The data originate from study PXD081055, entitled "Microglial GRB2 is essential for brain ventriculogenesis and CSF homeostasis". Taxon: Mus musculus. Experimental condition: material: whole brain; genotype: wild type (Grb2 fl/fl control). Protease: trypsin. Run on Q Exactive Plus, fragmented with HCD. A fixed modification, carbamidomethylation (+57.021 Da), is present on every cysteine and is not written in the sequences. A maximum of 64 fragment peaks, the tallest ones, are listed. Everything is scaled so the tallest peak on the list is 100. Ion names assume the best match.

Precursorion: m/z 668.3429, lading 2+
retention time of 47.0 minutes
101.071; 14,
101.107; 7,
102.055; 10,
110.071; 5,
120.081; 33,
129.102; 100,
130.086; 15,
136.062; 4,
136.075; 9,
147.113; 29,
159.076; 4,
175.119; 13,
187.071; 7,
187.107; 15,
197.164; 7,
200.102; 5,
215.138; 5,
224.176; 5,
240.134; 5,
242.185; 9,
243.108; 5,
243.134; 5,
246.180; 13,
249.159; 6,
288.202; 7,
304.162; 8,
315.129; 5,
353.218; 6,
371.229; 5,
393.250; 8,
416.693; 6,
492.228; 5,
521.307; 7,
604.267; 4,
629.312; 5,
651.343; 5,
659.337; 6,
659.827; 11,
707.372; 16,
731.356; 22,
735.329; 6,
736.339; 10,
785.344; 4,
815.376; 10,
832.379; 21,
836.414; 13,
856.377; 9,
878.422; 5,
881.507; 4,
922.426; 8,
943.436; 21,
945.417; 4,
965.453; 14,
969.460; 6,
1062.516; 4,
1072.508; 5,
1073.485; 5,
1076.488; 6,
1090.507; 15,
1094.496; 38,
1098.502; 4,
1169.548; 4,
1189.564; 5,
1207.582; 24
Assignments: [(147.113, "y1"), (246.180, "y2"), (393.250, "y3"), (521.307, "y4"), (707.372, "y6"), (836.414, "y7"), (965.453, "y8"), (1094.496, "y9"), (1207.582, "y10"), (242.185, "b2"), (371.229, "b3"), (629.312, "b5"), (815.376, "b7"), (943.436, "b8"), (1090.507, "b9"), (1189.564, "b10"), (129.102, "y1-H2O"), (130.086, "y1-NH3"), (1076.488, "y9-H2O"), (224.176, "b2-H2O"), (353.218, "b3-H2O"), (1073.485, "b9-NH3"), (101.107, "a1"), (659.337, "prec-H2O²⁺"), (659.827, "prec-NH3²⁺"), (159.076, "EG-CO internal"), (187.071, "EG internal"), (215.138, "LE-CO internal"), (243.134, "LE internal"), (315.129, "GEQ internal"), (101.071, "imm Q"), (102.055, "imm E"), (120.081, "imm F")]
Best hit: KLEEEGEQFVK (0.99)
Chemical formula: C59H94N14O21
Calculated mass: 1334.6718 Da
Matched intensity: 68%
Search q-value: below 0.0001
Organism: Mus musculus
Measured neutral mass: 1334.671 Da
Residues the ladder does not order: G6-E7